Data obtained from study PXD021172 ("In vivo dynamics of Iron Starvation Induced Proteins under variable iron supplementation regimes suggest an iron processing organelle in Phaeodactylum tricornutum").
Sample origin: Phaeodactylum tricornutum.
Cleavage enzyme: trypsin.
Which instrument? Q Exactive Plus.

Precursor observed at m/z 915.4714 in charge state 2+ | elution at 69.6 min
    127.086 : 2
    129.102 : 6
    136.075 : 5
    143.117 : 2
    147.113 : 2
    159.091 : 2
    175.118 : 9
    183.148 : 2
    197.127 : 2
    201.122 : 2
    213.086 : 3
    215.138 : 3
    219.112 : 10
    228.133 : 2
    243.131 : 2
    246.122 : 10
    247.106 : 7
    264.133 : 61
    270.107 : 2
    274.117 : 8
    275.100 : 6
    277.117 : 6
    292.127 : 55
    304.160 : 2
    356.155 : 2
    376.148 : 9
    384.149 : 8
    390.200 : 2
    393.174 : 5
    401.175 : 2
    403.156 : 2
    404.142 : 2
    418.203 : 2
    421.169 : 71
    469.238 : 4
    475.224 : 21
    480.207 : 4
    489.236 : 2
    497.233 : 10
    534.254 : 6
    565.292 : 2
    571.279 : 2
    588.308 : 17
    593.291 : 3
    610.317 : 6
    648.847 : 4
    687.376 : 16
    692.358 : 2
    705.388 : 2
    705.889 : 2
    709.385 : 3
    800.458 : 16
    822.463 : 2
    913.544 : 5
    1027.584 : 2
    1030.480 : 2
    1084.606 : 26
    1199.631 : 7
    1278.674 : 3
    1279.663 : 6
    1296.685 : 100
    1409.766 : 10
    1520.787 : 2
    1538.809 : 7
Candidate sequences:
#1 [+57.0215]-SFELPDGNIIVIGNER (65%)
Ions assigned:
    127.086 : 2 unknown
    129.102 : 6 unknown
    136.075 : 5 unknown
    143.117 : 2 unknown
    147.113 : 2 unknown
    159.091 : 2 unknown
    175.118 : 9 y1
    183.148 : 2 unknown
    197.127 : 2 unknown
    201.122 : 2 unknown
    213.086 : 3 internal-PD
    215.138 : 3 internal-EL-CO
    219.112 : 10 unknown
    228.133 : 2 internal-NI
    243.131 : 2 internal-EL
    246.122 : 10 unknown
    247.106 : 7 unknown
    264.133 : 61 a2
    270.107 : 2 internal-PDG
    274.117 : 8 b2-H2O
    275.100 : 6 unknown
    277.117 : 6 internal-FE
    292.127 : 55 b2
    304.160 : 2 y2
    356.155 : 2 unknown
    376.148 : 9 unknown
    384.149 : 8 internal-PDGN
    390.200 : 2 internal-FEL
    393.174 : 5 a3
    401.175 : 2 y3-NH3
    403.156 : 2 b3-H2O
    404.142 : 2 unknown
    418.203 : 2 y3
    421.169 : 71 b3
    469.238 : 4 unknown
    475.224 : 21 y4
    480.207 : 4 unknown
    489.236 : 2 unknown
    497.233 : 10 internal-PDGNI
    534.254 : 6 b4
    565.292 : 2 unknown
    571.279 : 2 y5-NH3
    588.308 : 17 y5
    593.291 : 3 unknown
    610.317 : 6 internal-PDGNII
    648.847 : 4 y12 2+
    687.376 : 16 y6
    692.358 : 2 unknown
    705.388 : 2 y13 2+
    705.889 : 2 y13 2+ isotope
    709.385 : 3 unknown
    800.458 : 16 y7
    822.463 : 2 unknown
    913.544 : 5 y8
    1027.584 : 2 y9
    1030.480 : 2 b9
    1084.606 : 26 y10
    1199.631 : 7 y11
    1278.674 : 3 y12-H2O
    1279.663 : 6 y12-NH3
    1296.685 : 100 y12
    1409.766 : 10 y13
    1520.787 : 2 y14-H2O
    1538.809 : 7 y14